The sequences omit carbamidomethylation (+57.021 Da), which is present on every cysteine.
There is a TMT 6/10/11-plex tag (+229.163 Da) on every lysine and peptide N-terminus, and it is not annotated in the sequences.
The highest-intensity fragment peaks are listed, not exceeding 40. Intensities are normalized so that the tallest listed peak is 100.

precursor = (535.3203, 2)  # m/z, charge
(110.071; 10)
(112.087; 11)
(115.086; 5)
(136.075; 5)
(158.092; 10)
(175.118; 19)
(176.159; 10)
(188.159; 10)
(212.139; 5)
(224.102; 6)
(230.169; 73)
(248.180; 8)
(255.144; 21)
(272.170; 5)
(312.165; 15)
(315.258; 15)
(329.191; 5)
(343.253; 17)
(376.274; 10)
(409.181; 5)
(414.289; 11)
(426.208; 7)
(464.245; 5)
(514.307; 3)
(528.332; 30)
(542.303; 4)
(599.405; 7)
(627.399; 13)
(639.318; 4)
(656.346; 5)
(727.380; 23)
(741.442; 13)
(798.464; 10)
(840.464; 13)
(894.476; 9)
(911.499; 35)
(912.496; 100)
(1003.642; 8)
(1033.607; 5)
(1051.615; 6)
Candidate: IANVNGPR
How sure: high
Modifications: only the fixed ones; Chemical formula: C43[13C]4H81N14[15N]O13; Bonds covered: 7 of 7; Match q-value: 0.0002; Species: Nematostella vectensis; Observed mass: 1068.626 Da; Residues whose order the peaks leave open: none
Fragment matches: 175.118 y1, 272.170 y2, 329.191 y3, 542.303 y5, 656.346 y6, 727.380 y7, 343.253 b1, 414.289 b2, 528.332 b3, 627.399 b4, 741.442 b5, 798.464 b6, 158.092 y1-NH3, 255.144 y2-NH3, 312.165 y3-NH3, 426.208 y4-NH3, 639.318 y6-NH3, 315.258 a1, 599.405 a4, 112.087 imm(R-NH3), 230.169 tag ion

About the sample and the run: Species of origin: Nematostella vectensis. The enzyme used for digestion was trypsin. The measurements were made on Q Exactive.